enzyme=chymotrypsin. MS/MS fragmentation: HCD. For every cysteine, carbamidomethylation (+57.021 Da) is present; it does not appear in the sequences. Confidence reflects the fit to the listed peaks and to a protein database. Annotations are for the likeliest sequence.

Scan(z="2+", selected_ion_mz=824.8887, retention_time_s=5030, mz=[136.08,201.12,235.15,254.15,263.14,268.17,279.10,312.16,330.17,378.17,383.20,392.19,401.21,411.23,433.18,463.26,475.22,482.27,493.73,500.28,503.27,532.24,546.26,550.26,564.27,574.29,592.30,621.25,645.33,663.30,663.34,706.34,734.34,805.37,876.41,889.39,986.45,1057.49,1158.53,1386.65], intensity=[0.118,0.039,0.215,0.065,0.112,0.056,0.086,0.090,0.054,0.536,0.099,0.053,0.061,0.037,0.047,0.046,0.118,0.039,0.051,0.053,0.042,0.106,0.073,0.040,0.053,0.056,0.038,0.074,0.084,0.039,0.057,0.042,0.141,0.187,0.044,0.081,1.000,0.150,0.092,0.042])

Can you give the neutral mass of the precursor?
Result 1647.763 Da; calc: (m/z − 1.00728) × 2.

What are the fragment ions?
y4 = 503.27; y5 = 663.30; y7 = 889.39; y8 = 986.45; y8²⁺ = 493.73; y9 = 1057.49; y10 = 1158.53; y12 = 1386.65; b2 = 263.14; b3 = 378.17; b5 = 592.30; b6 = 663.34; b5-H2O = 574.29; b6-H2O = 645.33; a2 = 235.15; int(YN[+0.9840]) = 279.10; int(N[+0.9840]LT-H2O) = 312.16; int(N[+0.9840]LT) = 330.17; int(YN[+0.9840]L) = 392.19; int(N[+0.9840]LTA) = 401.21; int(PPECH) = 621.25; int(PPECHL) = 734.34; Y immonium = 136.08

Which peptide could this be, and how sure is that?
VYN[+0.9840]LTAPPECHLAY
Estimated confidence: very strong

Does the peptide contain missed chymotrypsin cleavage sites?
3 (after Y2, L4 and L12).

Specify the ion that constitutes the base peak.
Identity of m/z 986.45: y8 - the last 8 residues (PPECHLAY), charge 1+.